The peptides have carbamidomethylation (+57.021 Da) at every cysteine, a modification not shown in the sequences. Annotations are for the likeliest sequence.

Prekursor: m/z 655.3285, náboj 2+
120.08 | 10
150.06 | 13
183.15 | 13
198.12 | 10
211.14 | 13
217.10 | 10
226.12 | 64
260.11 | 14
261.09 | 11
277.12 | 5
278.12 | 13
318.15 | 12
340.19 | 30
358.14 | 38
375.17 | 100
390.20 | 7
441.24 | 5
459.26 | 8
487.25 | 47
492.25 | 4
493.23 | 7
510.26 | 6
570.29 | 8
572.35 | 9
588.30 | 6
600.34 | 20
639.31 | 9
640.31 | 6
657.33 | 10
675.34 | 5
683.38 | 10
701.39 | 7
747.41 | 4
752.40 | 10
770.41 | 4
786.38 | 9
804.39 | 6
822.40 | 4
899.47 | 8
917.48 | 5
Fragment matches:
mz,ion
120.08,imm. F
150.06,y1
183.15,int(PI-CO)
198.12,int(PQ-CO)
211.14,int(PI)
217.10,b2-H2O
226.12,int(PQ)
260.11,y2-H2O
261.09,y2-NH3
277.12,int(EF)
278.12,y2
318.15,b3-H2O
340.19,int(PIE)
358.14,y3-NH3
375.17,y3
390.20,int(IEF)
441.24,int(TPIE)
487.25,int(PIEF)
600.34,int(PIEFL)
657.33,b6-H2O
675.34,b6
804.39,b7-H2O
822.40,b7
917.48,b8-H2O
Peptide call: FSTPIEFLPQM (confidence 99%)
Formula: C62H92N12O17S
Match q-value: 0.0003

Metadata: Species in the dataset: Spodoptera frugiperda and Trichoplusia ni. Sample conditions: strain: High Five; material: cells; extract: tryptic peptides, high pH reversed-phase prefractionated; method: MaxQuant Andromeda peak list, HCD FTMS. The protease here was trypsin. Fragment peaks have been charge-reduced to 1+ wherever their charge could be determined.